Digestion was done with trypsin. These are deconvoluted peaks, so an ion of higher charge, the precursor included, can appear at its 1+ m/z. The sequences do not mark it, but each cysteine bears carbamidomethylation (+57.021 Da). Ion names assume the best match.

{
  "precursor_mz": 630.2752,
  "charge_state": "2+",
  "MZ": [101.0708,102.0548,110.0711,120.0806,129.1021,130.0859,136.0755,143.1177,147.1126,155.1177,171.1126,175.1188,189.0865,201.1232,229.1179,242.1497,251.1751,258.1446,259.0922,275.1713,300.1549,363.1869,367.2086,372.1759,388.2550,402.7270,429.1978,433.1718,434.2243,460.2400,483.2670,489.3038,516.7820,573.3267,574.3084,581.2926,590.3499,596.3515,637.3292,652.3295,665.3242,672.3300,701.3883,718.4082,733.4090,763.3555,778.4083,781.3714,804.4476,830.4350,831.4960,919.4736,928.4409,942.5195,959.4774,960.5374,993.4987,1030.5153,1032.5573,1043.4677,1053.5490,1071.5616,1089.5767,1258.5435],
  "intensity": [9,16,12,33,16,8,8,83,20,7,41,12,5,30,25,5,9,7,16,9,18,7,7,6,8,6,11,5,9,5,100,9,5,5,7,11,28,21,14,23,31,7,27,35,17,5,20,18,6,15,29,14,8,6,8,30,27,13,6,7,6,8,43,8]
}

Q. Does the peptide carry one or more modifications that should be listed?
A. No reportable modification.

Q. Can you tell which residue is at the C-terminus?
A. Lysine (K).

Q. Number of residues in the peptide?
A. Peptide length = 11 residues.

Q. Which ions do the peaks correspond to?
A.
147.11: y1 +K
363.19: y3 +SE
434.22: y4 +A
581.29: y5 +F
652.33: y6 +A
781.37: y7 +E
928.44: y8 +F
1043.47: y9 +D
129.10: y1-H2O
130.09: y1-NH3
258.14: y2-H2O
763.36: y7-H2O
102.05: a1
189.09: a2
120.08: F immonium

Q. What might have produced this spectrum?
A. ESDFEAFASEK
Estimated confidence: secure, 99%